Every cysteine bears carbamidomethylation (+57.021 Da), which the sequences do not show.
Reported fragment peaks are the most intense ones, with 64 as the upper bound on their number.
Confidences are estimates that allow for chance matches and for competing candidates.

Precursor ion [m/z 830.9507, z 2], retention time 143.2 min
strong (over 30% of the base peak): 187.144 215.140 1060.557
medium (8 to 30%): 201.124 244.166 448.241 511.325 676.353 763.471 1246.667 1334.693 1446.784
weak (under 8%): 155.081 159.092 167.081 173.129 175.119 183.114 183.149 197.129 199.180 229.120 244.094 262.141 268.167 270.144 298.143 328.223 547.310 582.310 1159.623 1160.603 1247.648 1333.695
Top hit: TILSSVGDLVEVSVDK - 0.99
Theoretical neutral mass: 1659.8931 Da
Error: -3.8 ppm
Explained intensity: 70%
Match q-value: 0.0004
Protein match: Uncharacterized protein (THAPSDRAFT_9795, B8CCB3)
Order not shown by the fragments: T1-I2, G7-V10, S13-V14, D15-K16
Marked peaks:
- 187.14: a2
- 215.14: b2
- 1060.56: y10
- 448.24: y4
- 1246.67: y12
- 201.12: internal-LS
- 676.35: y6
- 1446.78: y14
- 1159.62: y11
- 1333.70: y13
- 547.31: y5
- 328.22: b3
- 262.14: y2
- 183.11: internal-LS-H2O
- 173.13: internal-LS-CO
- 229.12: internal-DL
- 197.13: b2-H2O

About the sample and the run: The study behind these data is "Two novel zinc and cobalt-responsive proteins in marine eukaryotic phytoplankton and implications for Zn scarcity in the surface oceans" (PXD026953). Sample details: organism: Thalassiosira pseudonana; strain: CCMP1335; material: whole cells; treatment: cobalt added (no zinc); time: log phase; medium: EDTA-buffered trace metal seawater medium. Protein digestion was performed with trypsin. Acquisition was done on Q Exactive.